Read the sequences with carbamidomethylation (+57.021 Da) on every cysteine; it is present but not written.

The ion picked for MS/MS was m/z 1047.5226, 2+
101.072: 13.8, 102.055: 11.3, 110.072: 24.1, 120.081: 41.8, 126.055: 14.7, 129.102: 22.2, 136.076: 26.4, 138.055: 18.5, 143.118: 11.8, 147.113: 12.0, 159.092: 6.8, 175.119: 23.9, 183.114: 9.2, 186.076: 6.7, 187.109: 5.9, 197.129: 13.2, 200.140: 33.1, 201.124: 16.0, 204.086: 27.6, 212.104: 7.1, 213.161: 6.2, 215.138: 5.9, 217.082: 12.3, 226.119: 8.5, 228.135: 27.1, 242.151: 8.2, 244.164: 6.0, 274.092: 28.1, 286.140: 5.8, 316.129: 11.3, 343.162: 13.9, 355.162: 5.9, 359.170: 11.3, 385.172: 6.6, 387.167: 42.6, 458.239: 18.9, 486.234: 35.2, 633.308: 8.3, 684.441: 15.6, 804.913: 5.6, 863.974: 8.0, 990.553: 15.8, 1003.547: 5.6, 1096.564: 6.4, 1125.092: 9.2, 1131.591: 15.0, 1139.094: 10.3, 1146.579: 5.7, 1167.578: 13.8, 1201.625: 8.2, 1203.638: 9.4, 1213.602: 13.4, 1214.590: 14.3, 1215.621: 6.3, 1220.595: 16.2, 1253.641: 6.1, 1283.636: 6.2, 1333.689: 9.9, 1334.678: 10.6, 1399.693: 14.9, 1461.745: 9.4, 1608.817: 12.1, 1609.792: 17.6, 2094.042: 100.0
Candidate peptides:
1. [Gln->pyro-Glu]-QFGAVFQLDDGMLAFARPK (high)
Elemental formula: C97H144N24O26S
Theoretical neutral mass: 2093.0404 Da
Mass error: -4.7 ppm
Matched intensity: 43%
Backbone bonds with an ion: 9 of 18
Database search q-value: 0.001
Protein match: Protein RRP5 homolog (PDCD11, A0A8V0ZNQ3)
Neutral mass: 2093.031 Da
Residues the ladder does not order: Q1-G3, G11-R17
Peak identities: 147.113 [y1]; 244.164 [y2]; 990.553 [y9]; 1220.595 [y11]; 1333.689 [y12]; 1461.745 [y13]; 1608.817 [y14]; 804.913 [y14^2+]; 316.129 [b3]; 387.167 [b4]; 486.234 [b5]; 633.308 [b6]; 129.102 [y1-H2O]; 359.170 [a4]; 458.239 [a5]; 2094.042 [prec]; 228.135 [internal-GAV]; 101.072 [Imm-Q]; 120.081 [Imm-F]

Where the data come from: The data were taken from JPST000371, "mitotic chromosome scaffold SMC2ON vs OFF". The sample originates from Gallus gallus. Sample details: material: mitotic chromosome scaffold; silac mix: SMC2 on versus SMC2 off. Proteins were digested with trypsin. Acquired on LTQ Orbitrap Velos.